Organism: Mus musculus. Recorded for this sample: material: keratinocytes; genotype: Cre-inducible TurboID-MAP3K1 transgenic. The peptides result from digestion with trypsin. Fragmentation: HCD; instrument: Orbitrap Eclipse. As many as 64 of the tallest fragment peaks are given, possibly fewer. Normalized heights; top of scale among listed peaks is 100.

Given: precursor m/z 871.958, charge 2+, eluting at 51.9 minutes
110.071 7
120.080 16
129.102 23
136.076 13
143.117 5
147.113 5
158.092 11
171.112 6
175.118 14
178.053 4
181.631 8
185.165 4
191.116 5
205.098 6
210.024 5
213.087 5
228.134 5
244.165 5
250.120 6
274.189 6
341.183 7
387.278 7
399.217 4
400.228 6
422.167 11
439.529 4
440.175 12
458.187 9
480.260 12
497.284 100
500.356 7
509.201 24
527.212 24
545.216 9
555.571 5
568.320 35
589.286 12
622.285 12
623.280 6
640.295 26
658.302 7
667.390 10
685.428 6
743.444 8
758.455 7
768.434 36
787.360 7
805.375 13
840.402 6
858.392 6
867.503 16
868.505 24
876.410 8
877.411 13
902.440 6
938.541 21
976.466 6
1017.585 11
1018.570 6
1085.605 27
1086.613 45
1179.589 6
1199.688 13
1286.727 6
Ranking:
1. (fo)-SSGPTSLFAVTVAPPGAR | more likely than not
2. S(fo)SGPTSLFAVTVAPPGAR | less likely
3. SS(fo)GPTSLFAVTVAPPGAR | less likely
The peaks do not settle the modification site.
Taxon: Mus musculus
Neutral mass: 1741.901 Da
Ions assigned (first sequence):
ion	m/z
imm F	120.080
int(AV-CO)	143.117
y1-NH3	158.092
int(AV)	171.112
y1	175.118
y4	400.228
b5-H2O	440.175
b5	458.187
y5-NH3	480.260
y5	497.284
b6-H2O	527.212
b6	545.216
y6	568.320
b7-H2O	640.295
b7	658.302
y7	667.390
y8	768.434
b8-H2O	787.360
b8	805.375
b9-H2O	858.392
y9	867.503
b9	876.410
y10	938.541
y11	1085.605